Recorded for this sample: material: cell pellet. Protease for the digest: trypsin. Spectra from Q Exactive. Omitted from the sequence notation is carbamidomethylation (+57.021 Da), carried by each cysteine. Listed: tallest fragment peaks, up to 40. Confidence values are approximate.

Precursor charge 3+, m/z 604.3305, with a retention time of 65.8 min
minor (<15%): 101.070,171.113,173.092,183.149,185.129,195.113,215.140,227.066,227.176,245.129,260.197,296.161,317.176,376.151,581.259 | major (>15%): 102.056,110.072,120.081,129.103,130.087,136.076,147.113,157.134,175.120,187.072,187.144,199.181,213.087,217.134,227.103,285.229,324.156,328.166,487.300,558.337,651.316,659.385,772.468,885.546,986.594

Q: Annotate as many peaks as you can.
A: 175.12 is y1 +R, 487.30 is y4 +QAI, 558.34 is y5 +A, 659.39 is y6 +T, 772.47 is y7 +I, 885.55 is y8 +I, 986.59 is y9 +T, 187.07 is b2 +EG, 581.26 is b6, 102.06 is a1, 157.13 is int. AI-CO, 173.09 is int. TA, 185.13 is int. AI, 187.14 is int. TI-CO, 195.11 is int. PP, 199.18 is int. II-CO, 215.14 is int. TI, 217.13 is int. PF-CO, 227.10 is int. PE, 227.18 is int. II, 245.13 is int. PF, 324.16 is int. PPE, 101.07 is imm. Q, 120.08 is imm. F

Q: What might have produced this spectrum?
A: EGAPPEPFTIITAQAIR
Match probability: 99%

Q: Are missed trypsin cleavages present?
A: No missed cleavages.

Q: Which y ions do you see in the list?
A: y1, y4, y5, y6, y7, y8 and y9.

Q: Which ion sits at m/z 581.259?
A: Assignment for m/z 581.259: b6, i.e. the first 6 residues (EGAPPE), charge 1+.